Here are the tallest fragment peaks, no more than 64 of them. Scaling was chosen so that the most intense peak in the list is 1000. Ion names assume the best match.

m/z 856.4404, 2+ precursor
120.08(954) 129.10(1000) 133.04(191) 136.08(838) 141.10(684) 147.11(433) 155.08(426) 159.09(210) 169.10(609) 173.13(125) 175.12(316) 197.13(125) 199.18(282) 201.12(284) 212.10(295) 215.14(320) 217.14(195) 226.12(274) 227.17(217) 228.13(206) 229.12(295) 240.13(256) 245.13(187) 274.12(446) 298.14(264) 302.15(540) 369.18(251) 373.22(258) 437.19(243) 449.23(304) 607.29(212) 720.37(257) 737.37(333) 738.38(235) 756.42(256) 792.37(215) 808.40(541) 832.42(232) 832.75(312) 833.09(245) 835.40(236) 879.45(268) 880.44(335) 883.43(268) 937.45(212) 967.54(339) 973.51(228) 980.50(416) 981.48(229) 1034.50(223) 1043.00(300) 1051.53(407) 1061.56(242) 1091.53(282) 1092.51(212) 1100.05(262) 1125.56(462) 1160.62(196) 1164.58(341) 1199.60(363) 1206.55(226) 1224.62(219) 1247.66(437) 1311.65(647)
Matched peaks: [(175.12, "y1 +R"), (883.43, "y7"), (1125.56, "y9 +EL"), (1224.62, "y10 +V"), (1311.65, "y11 +S"), (155.08, "b2 +GP"), (302.15, "b3 +F"), (1061.56, "y9-CH4SO"), (1247.66, "y11-CH4SO"), (120.08, "immonium F")]
Proposed peptide: GPFVSVELLM(ox)DVFSR (99%)
Formula: C78H122N18O23S; Calculated monoisotopic mass: 1710.8651 Da; Share of listed intensity explained: 21%; Cleavages seen: 7 of 14; Source protein: Cleavage stimulation factor subunit 3 (A0A7M7QQU1); Taxon: Nasonia vitripennis

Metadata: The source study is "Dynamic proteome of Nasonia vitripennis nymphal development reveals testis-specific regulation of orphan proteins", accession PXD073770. Species: Nasonia vitripennis. Enzymatic digestion was performed using trypsin. Measurements were performed with Q Exactive HF as the instrument.